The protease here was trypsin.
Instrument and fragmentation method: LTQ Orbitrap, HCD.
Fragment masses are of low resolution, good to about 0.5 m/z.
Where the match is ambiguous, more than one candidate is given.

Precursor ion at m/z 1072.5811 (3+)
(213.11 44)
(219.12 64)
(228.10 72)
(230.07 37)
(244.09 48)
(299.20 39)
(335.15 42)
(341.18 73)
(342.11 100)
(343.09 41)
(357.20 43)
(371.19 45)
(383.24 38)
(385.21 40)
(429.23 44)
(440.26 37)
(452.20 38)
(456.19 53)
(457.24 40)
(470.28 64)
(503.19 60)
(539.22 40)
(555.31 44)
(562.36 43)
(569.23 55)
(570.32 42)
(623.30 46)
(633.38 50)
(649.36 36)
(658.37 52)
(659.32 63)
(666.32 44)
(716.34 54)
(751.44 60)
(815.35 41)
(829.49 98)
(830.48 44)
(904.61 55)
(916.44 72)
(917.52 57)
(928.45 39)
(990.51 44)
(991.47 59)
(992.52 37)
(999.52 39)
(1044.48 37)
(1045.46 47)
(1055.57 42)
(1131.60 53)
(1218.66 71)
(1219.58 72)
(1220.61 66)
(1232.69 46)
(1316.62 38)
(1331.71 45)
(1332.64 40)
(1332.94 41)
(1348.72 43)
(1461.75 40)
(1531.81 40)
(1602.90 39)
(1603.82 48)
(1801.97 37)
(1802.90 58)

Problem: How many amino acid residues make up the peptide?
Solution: 31 residues long.

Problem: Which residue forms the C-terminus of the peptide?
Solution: Residue: lysine (K).

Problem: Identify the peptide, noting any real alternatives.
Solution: VFPDKEVMLDAALALAAEISSKSPVAVQSTK (confidence 0.98)

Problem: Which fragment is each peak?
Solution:
- 335.15: y3
- 562.36: y5
- 633.38: y6
- 829.49: y8
- 916.44: y9
- 1044.48: y10
- 1131.60: y11
- 1218.66: y12
- 1331.71: y13
- 1531.81: y15
- 1602.90: y16
- 716.34: b6
- 815.35: b7
- 623.30: b11^2+
- 1316.62: b12
- 999.52: b19^2+
- 928.45: b8-H2O
- 219.12: a2
- 830.48: y8 iso1
- 1332.64: y13 iso1
- 1603.82: y16 iso1

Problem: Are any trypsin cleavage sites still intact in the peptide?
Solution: 2 (after K5 and K22).